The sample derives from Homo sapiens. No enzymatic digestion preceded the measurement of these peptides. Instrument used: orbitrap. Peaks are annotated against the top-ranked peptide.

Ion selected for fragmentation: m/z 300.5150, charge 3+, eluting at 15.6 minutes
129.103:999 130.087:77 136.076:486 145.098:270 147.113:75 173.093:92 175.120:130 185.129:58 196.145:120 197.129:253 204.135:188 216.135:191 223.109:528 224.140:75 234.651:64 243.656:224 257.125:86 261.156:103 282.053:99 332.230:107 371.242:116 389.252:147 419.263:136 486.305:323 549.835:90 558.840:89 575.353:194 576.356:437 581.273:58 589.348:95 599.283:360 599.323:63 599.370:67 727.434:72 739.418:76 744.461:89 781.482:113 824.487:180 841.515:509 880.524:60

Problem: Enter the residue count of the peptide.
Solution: 9 amino acid residues.

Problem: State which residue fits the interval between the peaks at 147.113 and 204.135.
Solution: Observed 57.022, residue mass 57.021, matched to glycine (G).

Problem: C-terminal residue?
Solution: K = lysine.

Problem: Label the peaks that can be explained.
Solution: y1 147.113, y2 204.135, y3 332.230, y4 389.252, y5 486.305, y5^2 243.656, y1-H2O 129.103, y1-NH3 130.087, y4-H2O 371.242, b2-H2O 224.140

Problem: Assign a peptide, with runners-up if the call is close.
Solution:
* QIATPGKGK 99%

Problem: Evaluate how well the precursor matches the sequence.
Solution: Calc. m/z 300.5151, error -0.5 ppm.

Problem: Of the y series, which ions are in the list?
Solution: y1, y2, y3, y4 and y5.

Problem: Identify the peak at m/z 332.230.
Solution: The ion observed at m/z 332.230 is y3. It represents the last 3 residues (KGK), charge 1+.

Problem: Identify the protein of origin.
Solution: WD repeat-containing protein 43 (WDR43, Q15061), residues 318 to 326.